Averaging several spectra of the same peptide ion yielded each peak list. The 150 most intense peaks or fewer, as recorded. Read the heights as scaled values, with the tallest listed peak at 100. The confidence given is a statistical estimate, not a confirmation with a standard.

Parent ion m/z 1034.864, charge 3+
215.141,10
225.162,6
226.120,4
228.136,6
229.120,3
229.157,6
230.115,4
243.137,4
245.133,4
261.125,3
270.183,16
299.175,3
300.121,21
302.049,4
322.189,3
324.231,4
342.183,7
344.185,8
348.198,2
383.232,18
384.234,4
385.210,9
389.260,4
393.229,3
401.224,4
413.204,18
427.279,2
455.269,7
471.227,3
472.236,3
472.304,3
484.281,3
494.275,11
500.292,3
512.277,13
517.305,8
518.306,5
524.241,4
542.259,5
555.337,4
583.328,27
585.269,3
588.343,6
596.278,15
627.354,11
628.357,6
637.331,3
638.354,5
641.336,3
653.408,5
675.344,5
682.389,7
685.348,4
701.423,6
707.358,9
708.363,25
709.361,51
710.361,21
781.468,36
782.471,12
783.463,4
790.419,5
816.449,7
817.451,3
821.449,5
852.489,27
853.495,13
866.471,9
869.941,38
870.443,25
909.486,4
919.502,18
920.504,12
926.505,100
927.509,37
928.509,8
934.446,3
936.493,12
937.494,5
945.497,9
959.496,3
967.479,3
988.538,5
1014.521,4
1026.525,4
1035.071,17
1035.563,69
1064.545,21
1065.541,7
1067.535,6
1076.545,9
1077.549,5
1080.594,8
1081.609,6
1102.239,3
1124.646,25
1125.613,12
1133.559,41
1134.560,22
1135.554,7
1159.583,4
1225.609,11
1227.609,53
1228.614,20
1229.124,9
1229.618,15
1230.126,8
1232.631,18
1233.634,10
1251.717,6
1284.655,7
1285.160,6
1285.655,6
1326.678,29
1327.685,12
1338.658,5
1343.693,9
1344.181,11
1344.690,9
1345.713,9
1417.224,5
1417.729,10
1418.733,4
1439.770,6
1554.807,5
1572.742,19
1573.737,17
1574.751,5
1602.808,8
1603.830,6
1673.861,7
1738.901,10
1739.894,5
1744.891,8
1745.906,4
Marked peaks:
517.305: y4
588.343: y5 +A
701.423: y6 +L
816.449: y7 +D
945.497: y8 +E
1076.545: y9 +M
1133.559: y10 +G
1232.631: y11 +V
1345.713: y12 +L
1602.808: y15 +GAE
1673.861: y16 +A
1744.891: y17 +A
1343.693: y27 2+
1417.224: y28 2+ +F
270.183: b3 +VAV
959.496: b10
1159.583: b12 +EA
500.292: b5-H2O
1284.655: b27-H2O 2+
518.306: y4 M+1
817.451: y7 M+1
1077.549: y9 M+1
1134.560: y10 M+1
1135.554: y10 M+2
1233.634: y11 M+1
1285.160: b27-H2O 2+ M+1
1285.655: b27-H2O 2+ M+2
1344.181: y27 2+ M+1
1344.690: y27 2+ M+2
1417.729: y28 2+ M+1
1603.830: y15 M+1
1745.906: y17 M+1
Call: VAVFTQGANAEAAKAAGAELVGMEDLAEQIK
Estimated confidence: confident, 99%
PTMs: none
Elemental formula: C134H220N36O46S
Calculated mass: 3101.5703 Da
Intensity explained: 19%
Order not shown by the fragments: V1-V3, T5-A10, E11-A12, A13-K14, G17-E19, E28-K31

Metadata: Source species: Escherichia coli. MS2 fragmentation method: HCD.